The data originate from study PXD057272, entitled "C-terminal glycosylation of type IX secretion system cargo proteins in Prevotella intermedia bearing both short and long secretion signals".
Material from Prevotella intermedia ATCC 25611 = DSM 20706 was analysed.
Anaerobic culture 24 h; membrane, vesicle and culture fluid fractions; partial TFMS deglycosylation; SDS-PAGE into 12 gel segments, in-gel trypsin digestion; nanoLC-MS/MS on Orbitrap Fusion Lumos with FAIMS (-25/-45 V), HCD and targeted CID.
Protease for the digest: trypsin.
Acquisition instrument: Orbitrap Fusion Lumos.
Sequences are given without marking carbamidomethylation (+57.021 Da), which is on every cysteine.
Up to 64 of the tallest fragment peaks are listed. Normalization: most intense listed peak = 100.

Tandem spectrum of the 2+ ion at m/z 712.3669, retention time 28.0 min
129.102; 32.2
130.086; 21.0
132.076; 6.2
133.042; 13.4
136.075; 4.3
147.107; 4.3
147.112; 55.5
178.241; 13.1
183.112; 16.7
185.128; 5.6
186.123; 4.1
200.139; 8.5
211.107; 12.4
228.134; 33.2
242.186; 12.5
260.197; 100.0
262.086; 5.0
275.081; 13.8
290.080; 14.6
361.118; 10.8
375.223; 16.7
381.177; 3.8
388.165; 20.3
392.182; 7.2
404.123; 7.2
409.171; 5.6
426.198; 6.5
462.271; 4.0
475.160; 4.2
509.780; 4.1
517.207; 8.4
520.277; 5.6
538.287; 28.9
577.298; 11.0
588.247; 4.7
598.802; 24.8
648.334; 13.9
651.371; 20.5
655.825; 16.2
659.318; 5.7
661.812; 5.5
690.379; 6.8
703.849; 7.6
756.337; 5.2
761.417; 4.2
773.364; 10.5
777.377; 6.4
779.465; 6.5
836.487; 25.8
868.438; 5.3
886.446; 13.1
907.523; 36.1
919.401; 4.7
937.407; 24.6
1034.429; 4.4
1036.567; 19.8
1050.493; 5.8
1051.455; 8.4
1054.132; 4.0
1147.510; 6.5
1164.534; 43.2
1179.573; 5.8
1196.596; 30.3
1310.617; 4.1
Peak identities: y(1) 147.112, y(2) 260.197, y(3) 375.223, y(4) 538.287, y(5) 651.371, y(6) 779.465, y(7) 836.487, y(8) 907.523, y(9) 1036.567, y(10) 1196.596, y(10)²⁺ 598.802, y(11)²⁺ 655.825, b(2) 228.134, b(3) 388.165, b(4) 517.207, b(5) 588.247, b(7) 773.364, b(8) 886.446, b(10) 1164.534, y(1)-H2O 129.102, y(1)-NH3 130.086, y(2)-H2O 242.186, y(4)-H2O 520.277, y(9)-H2O²⁺ 509.780, y(10)-NH3 1179.573, b(2)-NH3 211.107, b(7)-NH3 756.337, b(8)-H2O 868.438, b(10)-NH3 1147.510, a(2) 200.139, prec-NH3²⁺ 703.849, int GK 186.123, int CE-CO 262.086, int NC 275.081, int CE 290.080, int CEA 361.118, int IYD 392.182, int NCE 404.123, int GKIY 462.271, int NCEA 475.160, immonium C(cam) 133.042, immonium Y 136.075
Leading candidate: LNCEAGKIYDIK (confidence 99%)
Modified residues: only the fixed ones; Calculated mass: 1422.7177 Da; Error: +1.1 ppm; Explained intensity: 81%; Cleavages seen: 11 of 11; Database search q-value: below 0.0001; Measured neutral mass: 1422.719 Da